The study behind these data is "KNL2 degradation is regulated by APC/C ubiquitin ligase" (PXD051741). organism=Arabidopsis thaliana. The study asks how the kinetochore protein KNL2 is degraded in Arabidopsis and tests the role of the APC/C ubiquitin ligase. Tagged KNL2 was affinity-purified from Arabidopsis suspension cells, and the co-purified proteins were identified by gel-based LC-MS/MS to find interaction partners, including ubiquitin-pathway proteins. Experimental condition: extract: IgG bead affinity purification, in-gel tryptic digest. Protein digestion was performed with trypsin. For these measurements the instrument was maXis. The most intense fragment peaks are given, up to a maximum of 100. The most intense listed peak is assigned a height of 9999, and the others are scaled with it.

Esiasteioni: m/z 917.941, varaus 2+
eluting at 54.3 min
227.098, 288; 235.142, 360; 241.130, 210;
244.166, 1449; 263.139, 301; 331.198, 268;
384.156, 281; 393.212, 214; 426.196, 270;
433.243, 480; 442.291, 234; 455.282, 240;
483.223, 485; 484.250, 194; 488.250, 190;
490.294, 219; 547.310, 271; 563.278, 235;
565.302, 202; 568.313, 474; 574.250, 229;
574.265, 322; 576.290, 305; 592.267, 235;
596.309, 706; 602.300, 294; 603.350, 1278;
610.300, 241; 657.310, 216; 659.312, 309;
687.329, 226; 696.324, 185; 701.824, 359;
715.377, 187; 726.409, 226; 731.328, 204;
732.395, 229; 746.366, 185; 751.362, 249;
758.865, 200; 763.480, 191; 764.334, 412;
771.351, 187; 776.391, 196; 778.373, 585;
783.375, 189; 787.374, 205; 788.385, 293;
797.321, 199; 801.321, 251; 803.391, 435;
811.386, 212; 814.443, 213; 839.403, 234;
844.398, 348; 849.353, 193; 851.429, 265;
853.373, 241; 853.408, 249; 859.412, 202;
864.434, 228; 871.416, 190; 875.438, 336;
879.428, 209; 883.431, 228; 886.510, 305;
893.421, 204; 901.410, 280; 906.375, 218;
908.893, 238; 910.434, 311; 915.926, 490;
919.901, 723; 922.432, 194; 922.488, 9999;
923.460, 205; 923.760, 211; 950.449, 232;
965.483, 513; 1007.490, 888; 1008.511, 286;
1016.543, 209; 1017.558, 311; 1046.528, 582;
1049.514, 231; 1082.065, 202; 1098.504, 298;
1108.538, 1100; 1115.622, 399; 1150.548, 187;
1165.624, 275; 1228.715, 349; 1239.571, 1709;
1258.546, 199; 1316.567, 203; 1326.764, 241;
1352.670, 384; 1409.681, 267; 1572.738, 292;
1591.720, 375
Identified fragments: 1239.571 y11 | 244.166 y2 | 603.350 y5 | 1108.538 y10 | 1007.490 y9 | 596.309 b5 | 778.373 y14-NH3(2+) | 483.223 b4 | 433.243 VYGI internal | 568.313 a5 | 1352.670 y12 | 1591.720 b14 | 235.142 a2 | 263.139 b2 | 1572.738 y14 | 426.196 b3 | 1409.681 y13 | 950.449 y8 | 732.395 y6 | 715.377 y6-NH3
Proposed sequence: YVYGIMTGSMEPYVPK (confidence 99%)
Modified residues: none | Monoisotopic mass: 1833.8681 Da | Explained intensity: 28% | Backbone bonds with an ion: 10 of 15 | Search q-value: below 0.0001 | Stretches of unproven order: Y1-V2, S9-M10, P12-V14, P15-K16